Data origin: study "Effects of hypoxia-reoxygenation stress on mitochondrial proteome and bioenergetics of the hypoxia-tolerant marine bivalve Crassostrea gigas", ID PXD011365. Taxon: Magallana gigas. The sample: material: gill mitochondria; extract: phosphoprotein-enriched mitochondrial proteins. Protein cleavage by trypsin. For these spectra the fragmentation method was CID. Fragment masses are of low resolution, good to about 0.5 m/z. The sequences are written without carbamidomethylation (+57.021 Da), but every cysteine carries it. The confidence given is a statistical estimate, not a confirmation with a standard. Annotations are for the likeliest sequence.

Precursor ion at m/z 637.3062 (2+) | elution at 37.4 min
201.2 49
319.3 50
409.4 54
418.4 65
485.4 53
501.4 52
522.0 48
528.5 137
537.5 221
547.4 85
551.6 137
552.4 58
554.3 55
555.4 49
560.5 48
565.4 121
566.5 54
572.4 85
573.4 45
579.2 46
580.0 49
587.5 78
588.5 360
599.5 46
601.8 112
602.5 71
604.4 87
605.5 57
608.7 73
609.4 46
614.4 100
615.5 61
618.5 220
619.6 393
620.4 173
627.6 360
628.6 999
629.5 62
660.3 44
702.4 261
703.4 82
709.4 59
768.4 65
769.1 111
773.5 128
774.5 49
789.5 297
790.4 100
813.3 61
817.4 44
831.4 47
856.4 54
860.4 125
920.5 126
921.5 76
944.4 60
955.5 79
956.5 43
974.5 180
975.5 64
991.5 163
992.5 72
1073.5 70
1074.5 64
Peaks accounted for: 319.3 (y3 +GSR); 418.4 (y4 +V); 565.4 (y5 +F); 702.4 (y6 +H); 789.5 (y7 +S); 920.5 (y8 +M); 991.5 (y9 +A); 560.5 (y10++ +Q); 485.4 (b5); 572.4 (b6 +S); 709.4 (b7 +H); 856.4 (b8 +F); 955.5 (b9 +V); 547.4 (y5-H2O); 974.5 (y9-NH3); 554.3 (b6-H2O); 628.6 (parent-H2O++); 566.5 (y5 M+1); 703.4 (y6 M+1); 790.4 (y7 M+1); 921.5 (y8 M+1); 956.5 (b9 M+1); 975.5 (y9-NH3 M+1); 992.5 (y9 M+1)
Assignment: GPQAMSHFVGSR - 99%
Formula: C54H84N18O16S
Calculated monoisotopic mass: 1272.6033 Da
Precursor mass error: -4.3 ppm
Share of listed intensity explained: 44%
Species: Magallana gigas